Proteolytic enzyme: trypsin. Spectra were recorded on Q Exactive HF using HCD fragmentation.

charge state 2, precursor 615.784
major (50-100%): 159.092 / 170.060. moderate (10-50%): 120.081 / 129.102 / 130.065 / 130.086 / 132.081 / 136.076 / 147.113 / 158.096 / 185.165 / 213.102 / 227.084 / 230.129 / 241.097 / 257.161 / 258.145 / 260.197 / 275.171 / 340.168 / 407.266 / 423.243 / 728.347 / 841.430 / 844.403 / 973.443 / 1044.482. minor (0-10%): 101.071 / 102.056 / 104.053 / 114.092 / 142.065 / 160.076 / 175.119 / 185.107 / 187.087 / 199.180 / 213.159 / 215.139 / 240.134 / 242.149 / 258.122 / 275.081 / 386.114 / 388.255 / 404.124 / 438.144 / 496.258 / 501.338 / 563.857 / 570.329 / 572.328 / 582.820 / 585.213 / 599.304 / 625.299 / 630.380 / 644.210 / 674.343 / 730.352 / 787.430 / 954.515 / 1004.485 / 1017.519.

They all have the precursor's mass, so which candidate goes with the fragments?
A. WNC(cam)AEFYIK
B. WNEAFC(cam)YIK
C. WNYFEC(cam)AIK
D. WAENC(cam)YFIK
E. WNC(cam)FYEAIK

D - WAENC(cam)YFIK. A count of matched b and y ions gives 4 for A, 4 for B, 3 for C, 9 for D and 3 for E.

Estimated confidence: very high
Interpreted peaks:
m/z 159.092: immonium W
m/z 147.113: y1+
m/z 130.086: y1-NH3+
m/z 129.102: y1-H2O+
m/z 230.129: a2+
m/z 1044.482: y8+
m/z 973.443: y7+
m/z 136.076: immonium Y
m/z 844.403: y6+
m/z 407.266: y3+
m/z 120.081: immonium F
m/z 260.197: y2+
m/z 258.122: b2+
m/z 730.352: y5+
m/z 438.144: int(NC(cam)Y)
m/z 570.329: y4+
m/z 404.124: int(ENC(cam))
m/z 386.114: int(ENC(cam)-H2O)
m/z 102.056: immonium E
m/z 644.210: b5-NH3+
m/z 585.213: int(NC(cam)YF)